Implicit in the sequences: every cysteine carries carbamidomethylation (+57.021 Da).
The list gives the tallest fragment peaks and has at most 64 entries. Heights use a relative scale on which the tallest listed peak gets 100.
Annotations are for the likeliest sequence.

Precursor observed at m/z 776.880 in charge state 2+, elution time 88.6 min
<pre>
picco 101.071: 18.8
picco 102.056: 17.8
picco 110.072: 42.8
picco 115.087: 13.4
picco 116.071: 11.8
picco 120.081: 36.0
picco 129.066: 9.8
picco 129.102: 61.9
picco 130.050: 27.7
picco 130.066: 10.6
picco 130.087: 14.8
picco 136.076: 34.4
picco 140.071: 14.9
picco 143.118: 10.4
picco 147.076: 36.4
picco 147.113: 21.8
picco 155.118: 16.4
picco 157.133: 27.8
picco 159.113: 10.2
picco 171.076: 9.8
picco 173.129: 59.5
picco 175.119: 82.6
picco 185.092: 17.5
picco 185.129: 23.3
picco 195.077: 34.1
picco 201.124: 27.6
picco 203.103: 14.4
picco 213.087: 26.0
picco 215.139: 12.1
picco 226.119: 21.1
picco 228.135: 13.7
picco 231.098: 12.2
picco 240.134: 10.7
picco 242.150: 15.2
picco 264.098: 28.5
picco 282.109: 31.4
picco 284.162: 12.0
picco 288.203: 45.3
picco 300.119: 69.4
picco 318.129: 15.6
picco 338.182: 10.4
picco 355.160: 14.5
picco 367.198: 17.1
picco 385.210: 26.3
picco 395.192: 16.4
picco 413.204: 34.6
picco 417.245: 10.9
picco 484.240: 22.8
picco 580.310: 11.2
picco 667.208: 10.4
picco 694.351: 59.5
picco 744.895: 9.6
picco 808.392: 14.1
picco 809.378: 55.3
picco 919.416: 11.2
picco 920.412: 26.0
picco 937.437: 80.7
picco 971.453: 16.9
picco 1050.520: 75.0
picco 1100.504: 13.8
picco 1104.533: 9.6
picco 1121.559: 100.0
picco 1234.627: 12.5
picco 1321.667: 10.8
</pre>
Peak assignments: y1 +R 175.119 | y2 +I 288.203 | y3 +E 417.245 | y4 +Y 580.310 | y5 +N 694.351 | y6 +D 809.378 | y7 +Q 937.437 | y8 +L 1050.520 | y9 +A 1121.559 | y11 +SI 1321.667 | b2 +ET 231.098 | b3 +S 318.129 | y7-NH3 920.412 | y9-NH3 1104.533 | b2-H2O 213.087 | b3-H2O 300.119 | b4-H2O 413.204 | b5-H2O 484.240 | a1 102.056 | a2 203.103 | IA-CO internal 157.133 | SI-CO internal 173.129 | IA internal 185.129 | SI internal 201.124 | LQ internal 242.150 | imm Q 101.071 | imm Y 136.076
Match: ETSIALQDNYEIR at M+1
Confidence in the match: 90%
PTMs: none | Theoretical neutral mass: 1550.7577 Da | Species: Homo sapiens | Precursor neutral mass: 1551.745 Da (M+1 peak) | Residues the ladder does not order: E1-T2

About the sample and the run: organism=Homo sapiens. Sample conditions: material: peripheral blood mononuclear cells; treatment: untreated control; extract: cytoplasmic proteins; method: LC-MS/MS, Q Exactive. The protease here was trypsin. Ion dissociation was performed by HCD.